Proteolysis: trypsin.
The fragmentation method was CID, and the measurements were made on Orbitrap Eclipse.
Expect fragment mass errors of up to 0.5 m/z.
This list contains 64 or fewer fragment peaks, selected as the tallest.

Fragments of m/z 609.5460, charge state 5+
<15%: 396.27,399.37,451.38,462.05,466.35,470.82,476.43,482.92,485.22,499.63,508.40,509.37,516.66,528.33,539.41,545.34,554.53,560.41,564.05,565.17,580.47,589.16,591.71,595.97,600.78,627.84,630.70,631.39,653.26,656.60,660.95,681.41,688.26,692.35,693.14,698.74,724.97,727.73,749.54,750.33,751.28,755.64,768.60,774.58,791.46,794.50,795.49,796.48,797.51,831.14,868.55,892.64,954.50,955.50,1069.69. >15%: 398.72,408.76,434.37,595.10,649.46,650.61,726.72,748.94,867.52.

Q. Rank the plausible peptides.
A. [TMTpro]-SVSAFAPIC[Carbamidomethyl]NPVLC[Carbamidomethyl]PWGK[TMTpro]K[TMTpro]
Est. probability: 99%

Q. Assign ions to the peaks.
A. [(451.38, "y1"), (470.82, "y3^2"), (692.35, "y6^2"), (748.94, "y7^2"), (726.72, "y13^3"), (649.46, "b4"), (796.48, "b5"), (398.72, "b5^2"), (867.52, "b6"), (560.41, "b3-H2O"), (434.37, "b6^2 or y1-NH3"), (797.51, "b5 iso1"), (868.55, "b6 iso1")]